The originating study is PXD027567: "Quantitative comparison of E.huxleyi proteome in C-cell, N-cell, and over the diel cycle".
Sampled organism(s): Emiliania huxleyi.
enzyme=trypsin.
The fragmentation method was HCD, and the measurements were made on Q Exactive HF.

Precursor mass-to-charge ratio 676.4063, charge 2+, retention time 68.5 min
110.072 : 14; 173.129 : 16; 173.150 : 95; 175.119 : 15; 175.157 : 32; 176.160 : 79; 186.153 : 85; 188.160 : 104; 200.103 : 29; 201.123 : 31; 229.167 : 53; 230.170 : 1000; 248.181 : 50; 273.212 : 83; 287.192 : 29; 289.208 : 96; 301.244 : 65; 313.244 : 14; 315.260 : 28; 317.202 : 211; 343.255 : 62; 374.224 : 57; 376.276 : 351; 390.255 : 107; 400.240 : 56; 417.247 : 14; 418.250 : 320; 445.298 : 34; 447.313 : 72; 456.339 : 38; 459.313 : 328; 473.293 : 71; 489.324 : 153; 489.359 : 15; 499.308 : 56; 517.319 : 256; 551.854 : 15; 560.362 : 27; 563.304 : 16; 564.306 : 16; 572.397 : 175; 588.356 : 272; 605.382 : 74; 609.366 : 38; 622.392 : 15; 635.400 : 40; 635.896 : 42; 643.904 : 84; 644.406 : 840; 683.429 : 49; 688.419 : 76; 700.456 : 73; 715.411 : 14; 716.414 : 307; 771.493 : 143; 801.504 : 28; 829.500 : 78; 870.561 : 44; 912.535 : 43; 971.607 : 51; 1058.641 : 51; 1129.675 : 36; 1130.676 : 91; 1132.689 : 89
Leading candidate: [TMT6plex]-STVAQLM[Oxidation]K[TMT6plex]
Estimated confidence: firm
Monoisotopic mass: 1350.7947 Da
Share of listed intensity explained: 73%
Bonds covered: 7 of 7
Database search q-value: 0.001
Observed mass: 1350.798 Da
Order not fixed by the main ion series: none
Interpreted peaks:
110.072 : 14 n/a; 173.129 : 16 n/a; 173.150 : 95 n/a; 175.119 : 15 n/a; 175.157 : 32 n/a; 176.160 : 79 n/a; 186.153 : 85 n/a; 188.160 : 104 n/a; 200.103 : 29 n/a; 201.123 : 31 n/a; 229.167 : 53 n/a; 230.170 : 1000 intact tag; 248.181 : 50 n/a; 273.212 : 83 n/a; 287.192 : 29 n/a; 289.208 : 96 a(1); 301.244 : 65 n/a; 313.244 : 14 n/a; 315.260 : 28 n/a; 317.202 : 211 b(1); 343.255 : 62 n/a; 374.224 : 57 n/a; 376.276 : 351 y(1); 390.255 : 107 a(2); 400.240 : 56 b(2)-18; 417.247 : 14 n/a; 418.250 : 320 b(2); 445.298 : 34 n/a; 447.313 : 72 n/a; 456.339 : 38 n/a; 459.313 : 328 y(2)-64; 473.293 : 71 n/a; 489.324 : 153 a(3); 489.359 : 15 n/a; 499.308 : 56 b(3)-18; 517.319 : 256 b(3); 551.854 : 15 n/a; 560.362 : 27 a(4); 563.304 : 16 n/a; 564.306 : 16 n/a; 572.397 : 175 y(3)-64; 588.356 : 272 b(4); 605.382 : 74 n/a; 609.366 : 38 n/a; 622.392 : 15 n/a; 635.400 : 40 n/a; 635.896 : 42 n/a; 643.904 : 84 n/a; 644.406 : 840 precursor-64^2; 683.429 : 49 n/a; 688.419 : 76 a(5); 700.456 : 73 y(4)-64; 715.411 : 14 n/a; 716.414 : 307 b(5); 771.493 : 143 y(5)-64; 801.504 : 28 a(6); 829.500 : 78 b(6); 870.561 : 44 y(6)-64; 912.535 : 43 b(7)-64; 971.607 : 51 y(7)-64; 1058.641 : 51 n/a; 1129.675 : 36 n/a; 1130.676 : 91 n/a; 1132.689 : 89 n/a